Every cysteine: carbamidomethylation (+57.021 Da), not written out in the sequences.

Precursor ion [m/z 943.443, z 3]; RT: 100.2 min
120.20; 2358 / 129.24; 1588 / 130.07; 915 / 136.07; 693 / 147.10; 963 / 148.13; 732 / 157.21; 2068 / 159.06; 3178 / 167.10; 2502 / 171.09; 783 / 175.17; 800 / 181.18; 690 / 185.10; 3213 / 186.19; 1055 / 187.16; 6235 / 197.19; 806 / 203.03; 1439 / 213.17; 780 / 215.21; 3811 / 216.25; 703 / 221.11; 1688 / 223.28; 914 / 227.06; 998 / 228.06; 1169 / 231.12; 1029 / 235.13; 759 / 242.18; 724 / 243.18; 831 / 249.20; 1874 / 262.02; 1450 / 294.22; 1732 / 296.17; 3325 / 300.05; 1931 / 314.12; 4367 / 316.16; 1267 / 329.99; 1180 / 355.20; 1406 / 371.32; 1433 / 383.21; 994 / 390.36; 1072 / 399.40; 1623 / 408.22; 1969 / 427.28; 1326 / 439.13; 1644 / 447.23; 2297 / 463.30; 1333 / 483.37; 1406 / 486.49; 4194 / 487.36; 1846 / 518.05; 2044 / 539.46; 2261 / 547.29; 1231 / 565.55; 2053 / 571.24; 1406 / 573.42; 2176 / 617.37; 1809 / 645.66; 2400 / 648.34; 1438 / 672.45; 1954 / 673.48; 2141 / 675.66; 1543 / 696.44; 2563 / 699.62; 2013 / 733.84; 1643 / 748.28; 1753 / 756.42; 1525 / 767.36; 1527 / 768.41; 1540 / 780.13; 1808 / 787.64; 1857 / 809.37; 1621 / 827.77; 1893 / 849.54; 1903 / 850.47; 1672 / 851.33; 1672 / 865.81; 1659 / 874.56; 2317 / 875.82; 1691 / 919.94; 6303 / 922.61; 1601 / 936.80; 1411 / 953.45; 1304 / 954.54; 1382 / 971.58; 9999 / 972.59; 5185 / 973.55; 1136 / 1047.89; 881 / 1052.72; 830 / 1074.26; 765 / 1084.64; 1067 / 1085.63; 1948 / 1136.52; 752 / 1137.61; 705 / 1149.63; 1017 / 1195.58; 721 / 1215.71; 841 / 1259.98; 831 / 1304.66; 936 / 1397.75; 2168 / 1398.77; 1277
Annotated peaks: y(1) +K 147.10; y(2) +F 294.22; y(3) +N 408.22; y(4) +Y 571.24; y(5) +T 672.45; y(7) +SD 874.56; y(8) +P 971.58; y(8)^2+ 486.49; y(9) +L 1084.64; y(12) +PSE 1397.75; y(12)^2+ 699.62; b(2) +TL 215.21; b(3) +T 316.16; y(1)-H2O 129.24; y(3)-H2O 390.36; y(8)-NH3 954.54; y(10)-H2O 1195.58; b(2)-H2O 197.19; b(4)-H2O 399.40; a(2) 187.16; F immonium 120.20; Y immonium 136.07; y(8) M+1 972.59; y(12) M+1 1398.77
Top hit: TLTTSATGDSFTFTPSELPSDTYNFK, confident
Formula: C126H186N28O46
Explained intensity: 32%
Backbone bonds with an ion: 11 of 25
Measured neutral mass: 2827.307 Da

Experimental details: The sample derives from Fusarium oxysporum f. sp. lycopersici 4287. Sample conditions: strain: 4287; extract: secreted proteins, 3 kDa cutoff concentrate, in-gel trypsin digest. Protease: trypsin. The mass spectrometer was LTQ Orbitrap Elite. MS2 resolution: low (0.5 m/z tolerance).